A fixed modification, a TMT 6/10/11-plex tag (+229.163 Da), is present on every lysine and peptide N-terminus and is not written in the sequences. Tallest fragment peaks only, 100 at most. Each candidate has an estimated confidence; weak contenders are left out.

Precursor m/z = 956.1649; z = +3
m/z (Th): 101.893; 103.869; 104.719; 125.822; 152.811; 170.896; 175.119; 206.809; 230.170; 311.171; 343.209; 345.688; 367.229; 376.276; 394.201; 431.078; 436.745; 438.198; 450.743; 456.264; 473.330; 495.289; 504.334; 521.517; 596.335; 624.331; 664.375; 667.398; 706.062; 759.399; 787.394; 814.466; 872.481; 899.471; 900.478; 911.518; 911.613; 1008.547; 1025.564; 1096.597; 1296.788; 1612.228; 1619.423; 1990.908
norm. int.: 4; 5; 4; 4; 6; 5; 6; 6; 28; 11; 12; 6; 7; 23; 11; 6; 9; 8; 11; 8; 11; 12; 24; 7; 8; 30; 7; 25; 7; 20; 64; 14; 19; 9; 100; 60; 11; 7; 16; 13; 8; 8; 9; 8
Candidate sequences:
1. HQEYIPVNTGSSADLNPFYQK (confidence 0.99)
Mods: only the fixed ones
Formula: C124[13C]8H198N30[15N]2O39
Precursor mass error: +0.9 ppm
Bonds covered: 12 of 20
Source protein: ATP-dependent RNA helicase DHX29 (DHX29, A0A8C0PNU9)
Matched peaks:
- intact tag, 230.170
- internal PVN, 311.171
- b1, 367.229
- y1, 376.276
- b4^2+, 394.201
- b5^2+, 450.743
- y5^2+, 456.264
- b2, 495.289
- y2, 504.334
- a3, 596.335
- b3, 624.331
- y3, 667.398
- a4, 759.399
- b4, 787.394
- y4, 814.466
- a5, 872.481
- b5, 900.478
- y5, 911.518
- y6, 1025.564
- b7, 1096.597

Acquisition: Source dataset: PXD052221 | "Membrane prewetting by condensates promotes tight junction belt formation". The origin of the sample is Canis lupus familiaris. The sample: strain: MDCK-II. Proteins were cut into peptides with trypsin. Instrument | Orbitrap Fusion Lumos.